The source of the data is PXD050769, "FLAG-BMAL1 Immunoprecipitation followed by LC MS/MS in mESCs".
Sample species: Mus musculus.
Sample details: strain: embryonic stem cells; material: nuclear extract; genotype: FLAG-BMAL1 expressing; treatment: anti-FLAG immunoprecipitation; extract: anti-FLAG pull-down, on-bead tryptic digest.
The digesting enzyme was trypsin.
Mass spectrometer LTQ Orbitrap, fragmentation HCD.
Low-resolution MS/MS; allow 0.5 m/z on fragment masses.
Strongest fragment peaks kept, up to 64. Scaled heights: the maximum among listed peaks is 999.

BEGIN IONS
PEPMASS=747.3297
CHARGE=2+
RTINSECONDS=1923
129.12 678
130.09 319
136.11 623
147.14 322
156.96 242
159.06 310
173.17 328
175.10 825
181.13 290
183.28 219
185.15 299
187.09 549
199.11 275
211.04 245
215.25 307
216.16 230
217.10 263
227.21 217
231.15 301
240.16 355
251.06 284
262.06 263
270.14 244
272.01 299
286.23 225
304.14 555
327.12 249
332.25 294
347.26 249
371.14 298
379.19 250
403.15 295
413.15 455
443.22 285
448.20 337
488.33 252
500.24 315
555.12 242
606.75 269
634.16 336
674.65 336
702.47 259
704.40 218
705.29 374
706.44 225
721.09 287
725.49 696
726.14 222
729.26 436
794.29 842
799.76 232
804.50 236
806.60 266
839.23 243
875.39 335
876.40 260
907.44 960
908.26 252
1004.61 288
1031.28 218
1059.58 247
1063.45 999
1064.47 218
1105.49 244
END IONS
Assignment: ESDVGVLC(+57.02)TNDER [99%]
PTMs: carbamidomethylation on C8 | Precursor error: -1.0 ppm | Share of listed intensity explained: 29% | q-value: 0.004 | From protein: Little elongation complex subunit 2 (Ice2, Q3UZ18) | Position in protein: 545-557 | Taxon: Mus musculus
Assignments: y1 175.10, y5 634.16, y6 794.29, y7 907.44, y9 1063.45, b2 217.10, y2-H2O 286.23, b2-H2O 199.11, b4-H2O 413.15, a4 403.15, y2 or a3 304.14, y7 isotope 908.26, y9 isotope 1064.47